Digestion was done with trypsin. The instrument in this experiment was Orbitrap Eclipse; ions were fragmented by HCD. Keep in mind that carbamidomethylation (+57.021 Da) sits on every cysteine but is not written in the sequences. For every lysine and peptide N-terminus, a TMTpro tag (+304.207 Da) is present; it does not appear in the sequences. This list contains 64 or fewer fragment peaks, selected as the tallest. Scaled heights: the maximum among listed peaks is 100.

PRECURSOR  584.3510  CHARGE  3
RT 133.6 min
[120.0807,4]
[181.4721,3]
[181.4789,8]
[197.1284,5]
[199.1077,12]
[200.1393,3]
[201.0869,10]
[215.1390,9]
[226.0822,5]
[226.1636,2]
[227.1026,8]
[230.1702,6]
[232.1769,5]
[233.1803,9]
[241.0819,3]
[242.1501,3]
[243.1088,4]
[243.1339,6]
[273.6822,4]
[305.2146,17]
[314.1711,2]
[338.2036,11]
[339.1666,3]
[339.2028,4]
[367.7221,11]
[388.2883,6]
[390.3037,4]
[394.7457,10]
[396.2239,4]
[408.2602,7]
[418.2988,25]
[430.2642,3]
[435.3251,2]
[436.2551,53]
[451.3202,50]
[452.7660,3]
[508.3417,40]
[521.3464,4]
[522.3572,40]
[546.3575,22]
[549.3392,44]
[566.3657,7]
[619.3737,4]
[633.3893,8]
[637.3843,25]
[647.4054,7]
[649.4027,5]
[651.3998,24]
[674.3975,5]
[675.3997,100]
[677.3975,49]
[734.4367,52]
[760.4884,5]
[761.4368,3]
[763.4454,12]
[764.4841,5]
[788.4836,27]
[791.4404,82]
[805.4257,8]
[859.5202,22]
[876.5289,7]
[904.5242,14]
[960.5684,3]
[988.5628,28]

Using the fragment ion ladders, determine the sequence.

At charge 3+, a precursor m/z of 584.3510 gives a neutral mass of 1750.031 Da.

From the C-terminus, the y series, with water plus one proton (19.018) as its origin:
y1 451.3202: +432.3024 = K(+304.21)
y2 508.3417: +57.0215 = G
y3 637.3843: +129.0426 = E
y4 734.4367: +97.0524 = P
MH+ minus the last y ion: 1016.60 = a stretch of undetermined residues

b ladder as read from the N-terminus, with a proton (1.007) as the base:
b1 436.2551: +435.2478 = M with the terminal +304.21
b2 549.3392: +113.0841 = L/I
b3 677.3975: +128.0583 = Q
b4 791.4404: +114.0429 = N
b5 904.5242: +113.0838 = L/I

b 904.5242 plus y 734.4367 differs from the neutral mass plus two protons by 113.08 = L/I

The peptide MLQNLLPEGK is the match, with a theoretical mass of 1750.031 Da. Caveat: nothing in these steps tells L from I.

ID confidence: secure, 99%
Marked peaks:
199.1077,int(PE-CO)
226.1636,y1++
227.1026,int(PE)
242.1501,int(LQ)
243.1088,int(QN)
305.2146,whole tag
367.7221,y4++
408.2602,a1
436.2551,b1
451.3202,y1
508.3417,y2
521.3464,a2
549.3392,b2
619.3737,y3-H2O
637.3843,y3
649.4027,a3
677.3975,b3
734.4367,y4
763.4454,a4
791.4404,b4
876.5289,a5
904.5242,b5